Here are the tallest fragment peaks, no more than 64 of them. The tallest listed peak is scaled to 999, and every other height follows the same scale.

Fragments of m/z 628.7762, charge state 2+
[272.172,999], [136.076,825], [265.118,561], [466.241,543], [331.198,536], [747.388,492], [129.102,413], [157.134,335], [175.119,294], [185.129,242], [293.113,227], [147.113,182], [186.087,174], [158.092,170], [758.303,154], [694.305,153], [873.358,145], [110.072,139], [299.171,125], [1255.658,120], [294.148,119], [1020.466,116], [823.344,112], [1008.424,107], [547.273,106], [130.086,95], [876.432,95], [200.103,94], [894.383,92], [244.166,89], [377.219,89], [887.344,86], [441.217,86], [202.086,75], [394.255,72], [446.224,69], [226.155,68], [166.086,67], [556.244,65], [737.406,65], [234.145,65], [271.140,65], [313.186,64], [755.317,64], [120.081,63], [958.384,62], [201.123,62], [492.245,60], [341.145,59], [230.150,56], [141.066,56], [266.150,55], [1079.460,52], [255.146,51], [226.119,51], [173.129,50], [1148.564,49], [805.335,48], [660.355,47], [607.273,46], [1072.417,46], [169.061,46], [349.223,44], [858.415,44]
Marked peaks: 129.102 = y1-H2O | 157.134 = a2 | 185.129 = b2 | 147.113 = y1 | 758.303 = y6 | 694.305 = y6-CH4SO | 299.171 = b3 | 294.148 = y2 | 823.344 = y7-CH4SO | 1008.424 = y9-CH4SO | 130.086 = y1-NH3 | 894.383 = y8-CH4SO | 377.219 = y3-CH4SO | 887.344 = y7 | 441.217 = y3 | 556.244 = y4 | 120.081 = Imm-F | 958.384 = y8 | 492.245 = y4-CH4SO | 230.150 = y2-CH4SO | 1079.460 = y10-CH4SO | 607.273 = y5-CH4SO | 1072.417 = y9
Candidates, best first:
  LANAESDDFM[Oxidation]K [99%]
Intensity explained: 29%
Bond coverage: 8 of 10
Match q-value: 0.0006
Observed mass: 1255.538 Da

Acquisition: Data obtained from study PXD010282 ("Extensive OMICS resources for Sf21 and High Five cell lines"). The study covers Spodoptera frugiperda and Trichoplusia ni. Experimental condition: strain: Sf21; material: cells; extract: tryptic peptides, high pH reversed-phase prefractionated; method: MaxQuant Andromeda peak list, HCD FTMS. Cleaved with trypsin. The peak lists were processed by MaxQuant, which moves fragments of known charge to their 1+ m/z.